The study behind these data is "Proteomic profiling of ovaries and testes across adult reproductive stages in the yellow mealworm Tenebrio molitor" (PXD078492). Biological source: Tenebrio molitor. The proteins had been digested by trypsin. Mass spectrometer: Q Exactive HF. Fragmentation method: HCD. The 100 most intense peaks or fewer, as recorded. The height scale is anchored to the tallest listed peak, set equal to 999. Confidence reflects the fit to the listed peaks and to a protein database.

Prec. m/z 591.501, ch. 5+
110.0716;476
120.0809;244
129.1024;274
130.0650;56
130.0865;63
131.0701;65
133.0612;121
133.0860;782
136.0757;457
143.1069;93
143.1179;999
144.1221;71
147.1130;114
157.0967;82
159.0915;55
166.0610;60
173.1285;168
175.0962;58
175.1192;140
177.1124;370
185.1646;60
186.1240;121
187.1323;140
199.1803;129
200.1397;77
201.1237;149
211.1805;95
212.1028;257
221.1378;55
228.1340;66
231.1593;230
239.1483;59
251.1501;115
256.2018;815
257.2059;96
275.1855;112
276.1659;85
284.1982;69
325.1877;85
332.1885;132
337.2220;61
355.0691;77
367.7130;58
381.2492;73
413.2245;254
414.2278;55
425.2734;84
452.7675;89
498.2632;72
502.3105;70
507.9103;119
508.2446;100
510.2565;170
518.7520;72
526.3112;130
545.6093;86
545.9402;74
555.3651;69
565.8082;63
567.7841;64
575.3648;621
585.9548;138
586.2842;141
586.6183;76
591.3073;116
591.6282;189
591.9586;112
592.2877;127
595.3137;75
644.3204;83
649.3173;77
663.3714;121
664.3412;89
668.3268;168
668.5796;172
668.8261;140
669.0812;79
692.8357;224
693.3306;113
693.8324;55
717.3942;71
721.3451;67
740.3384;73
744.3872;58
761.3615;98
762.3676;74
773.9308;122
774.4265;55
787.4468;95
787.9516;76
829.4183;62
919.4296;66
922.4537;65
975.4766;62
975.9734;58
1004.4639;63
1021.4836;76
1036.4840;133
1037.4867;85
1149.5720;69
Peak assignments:
Imm-H: 110.07
Imm-Y: 136.08
a1: 143.12
a1 iso1: 144.12
y1: 175.12
a2: 256.20
a2 iso1: 257.21
y2: 276.17
b2: 284.20
internal-IPN: 325.19
y5²⁺: 332.19
b3: 381.25
y3: 413.22
y3 iso1: 414.23
y12³⁺: 507.91
y12³⁺ iso1: 508.24
y4: 526.31
y13³⁺: 545.61
y13³⁺ iso1: 545.94
y9²⁺: 567.78
y10²⁺: 649.32
y5: 663.37
y11²⁺: 692.84
internal-PNIQHM: 721.35
y12²⁺: 761.36
y16²⁺: 975.48
y16²⁺ iso1: 975.97
y8-NH3: 1004.46
y8: 1021.48
Interpretation: (cam)-LIPNIQHMLSDIHSYLNEDHIHTR (0.65)